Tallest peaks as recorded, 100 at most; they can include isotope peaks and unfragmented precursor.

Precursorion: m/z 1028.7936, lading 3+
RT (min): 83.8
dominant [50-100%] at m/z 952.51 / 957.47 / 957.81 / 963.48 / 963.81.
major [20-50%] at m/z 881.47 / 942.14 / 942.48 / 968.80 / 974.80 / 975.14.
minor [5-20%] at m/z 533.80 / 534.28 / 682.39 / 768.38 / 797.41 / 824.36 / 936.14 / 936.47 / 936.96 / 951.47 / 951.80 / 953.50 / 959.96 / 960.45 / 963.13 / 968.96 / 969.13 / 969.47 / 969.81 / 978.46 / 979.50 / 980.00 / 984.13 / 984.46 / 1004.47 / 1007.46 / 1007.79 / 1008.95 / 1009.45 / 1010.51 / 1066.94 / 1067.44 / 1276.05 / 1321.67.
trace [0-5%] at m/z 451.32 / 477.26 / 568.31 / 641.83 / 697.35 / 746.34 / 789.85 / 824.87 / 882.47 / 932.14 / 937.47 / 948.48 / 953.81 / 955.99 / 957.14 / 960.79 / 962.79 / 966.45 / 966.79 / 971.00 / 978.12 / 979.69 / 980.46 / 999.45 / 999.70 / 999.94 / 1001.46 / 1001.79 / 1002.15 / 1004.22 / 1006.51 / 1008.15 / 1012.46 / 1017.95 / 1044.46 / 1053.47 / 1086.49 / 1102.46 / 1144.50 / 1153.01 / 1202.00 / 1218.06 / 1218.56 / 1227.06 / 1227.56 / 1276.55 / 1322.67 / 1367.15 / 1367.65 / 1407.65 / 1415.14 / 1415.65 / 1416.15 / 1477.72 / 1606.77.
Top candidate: (tmtpro)-GGDYALAPGSQSS(ph)EM(ox)S(ph)LRDC(cam)K(tmtpro)A (highly likely)
Molecular formula: C109[13C]14H202N30[15N]4O49P2S2
Precursor mass error: -1.2 ppm
Matched intensity: 22%
Cleavages seen: 10 of 21
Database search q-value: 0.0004
Order not fixed by the main ion series: G1-D3, P8-Q11, S12-S16, C20-A22
Fragment annotation: [(477.26, "y5++"), (533.80, "y6++"), (534.28, "b3"), (568.31, "y7-H3PO4++"), (641.83, "y8-H3PO4++"), (682.39, "y3"), (697.35, "b4"), (746.34, "y9-H2O++"), (768.38, "b5"), (789.85, "y10-H3PO4++"), (797.41, "y4"), (881.47, "b6"), (882.47, "b6 13C"), (952.51, "b7"), (1007.46, "prec-CH4SO+++"), (1007.79, "prec-CH4SO+++ 13C"), (1017.95, "y15-H3PO4++"), (1053.47, "y16-H3PO4++"), (1066.94, "y15++"), (1067.44, "y15++ 13C"), (1102.46, "y16++"), (1153.01, "b19-H3PO4++"), (1202.00, "b19++"), (1227.06, "y19-H3PO4++"), (1227.56, "y19-H3PO4++ 13C"), (1276.05, "y19++"), (1276.55, "y19++ 13C"), (1321.67, "b11"), (1322.67, "b11 13C"), (1477.72, "b13-H3PO4"), (1606.77, "b14-H3PO4")]

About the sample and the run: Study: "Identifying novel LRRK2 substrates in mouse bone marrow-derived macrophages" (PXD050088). Derived from Mus musculus. The sample: material: bone marrow-derived macrophages. Digestion was done with trypsin. Fragmentation by CID; spectra measured on Orbitrap Eclipse.